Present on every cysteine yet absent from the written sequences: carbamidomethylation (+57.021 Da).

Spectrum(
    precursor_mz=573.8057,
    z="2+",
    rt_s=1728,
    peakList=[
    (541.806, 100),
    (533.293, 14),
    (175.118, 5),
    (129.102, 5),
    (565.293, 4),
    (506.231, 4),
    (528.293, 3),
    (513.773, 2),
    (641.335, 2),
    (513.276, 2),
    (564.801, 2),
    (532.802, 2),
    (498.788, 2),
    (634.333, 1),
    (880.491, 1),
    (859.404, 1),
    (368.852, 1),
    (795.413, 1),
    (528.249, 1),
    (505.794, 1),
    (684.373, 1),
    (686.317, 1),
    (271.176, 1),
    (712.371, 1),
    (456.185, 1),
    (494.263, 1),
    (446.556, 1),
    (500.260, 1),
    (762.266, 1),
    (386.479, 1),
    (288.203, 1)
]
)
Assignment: RINEGAAM(ox)IR
Confidence: 90%
Could also be: none found
Formula: C46H83N17O15S
Calculated mass: 1145.5975 Da
Intensity explained: 73%
Cleavages seen: 5 of 9
Observed mass: 1145.597 Da
Peaks accounted for: 175.118 = y1 +R, 288.203 = y2 +I, 634.333 = y6, 513.276 = b4, 641.335 = b6 +GA, 712.371 = b7 +A, 859.404 = b8 +M(ox), 271.176 = y2-17, 795.413 = b8-64, 684.373 = a7, 541.806 = prec-64^2+, 564.801 = prec-18^2+, 565.293 = prec-17^2+

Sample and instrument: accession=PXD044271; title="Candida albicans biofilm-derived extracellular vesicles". The biological source of the sample is Candida albicans. The sample: strain: SC5314; material: biofilm-derived extracellular vesicles; medium: RPMI 1640 with HEPES; time: 48 h biofilm growth. Peptides were generated by digestion with trypsin. The instrument used was Q Exactive HF.